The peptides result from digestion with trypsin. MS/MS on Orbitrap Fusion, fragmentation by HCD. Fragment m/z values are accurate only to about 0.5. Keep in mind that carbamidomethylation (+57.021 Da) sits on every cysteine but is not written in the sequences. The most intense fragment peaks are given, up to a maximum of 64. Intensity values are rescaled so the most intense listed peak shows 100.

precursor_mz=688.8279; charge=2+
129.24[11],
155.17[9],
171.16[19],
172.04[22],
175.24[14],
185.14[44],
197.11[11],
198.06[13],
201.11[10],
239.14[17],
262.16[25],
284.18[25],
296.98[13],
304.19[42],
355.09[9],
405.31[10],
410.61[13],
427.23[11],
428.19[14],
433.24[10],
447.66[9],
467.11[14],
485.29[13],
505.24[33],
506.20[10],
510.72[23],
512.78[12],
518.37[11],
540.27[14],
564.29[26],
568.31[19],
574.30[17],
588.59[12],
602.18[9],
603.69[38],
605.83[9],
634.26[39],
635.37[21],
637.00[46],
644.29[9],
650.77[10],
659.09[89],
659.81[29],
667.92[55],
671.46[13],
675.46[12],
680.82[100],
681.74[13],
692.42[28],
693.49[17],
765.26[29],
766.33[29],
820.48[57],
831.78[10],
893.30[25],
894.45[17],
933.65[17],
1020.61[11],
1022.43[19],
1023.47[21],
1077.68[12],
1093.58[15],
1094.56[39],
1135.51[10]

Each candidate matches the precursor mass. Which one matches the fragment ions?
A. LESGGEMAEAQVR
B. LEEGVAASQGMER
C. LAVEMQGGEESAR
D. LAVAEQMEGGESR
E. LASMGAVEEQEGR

(D)
How many b and y ions does each candidate match? 4 for A, 2 for B, 4 for C, 12 for D and 2 for E.

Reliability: 0.99
Fragment matches:
185.14 → b2
634.26 → y6
505.24 → y5
765.26 → y7
893.30 → y8
284.18 → b3
262.16 → y2
635.37 → y6 13C
1022.43 → y9
894.45 → y8 13C
1093.58 → y10
175.24 → y1
506.20 → y5 13C
355.09 → b4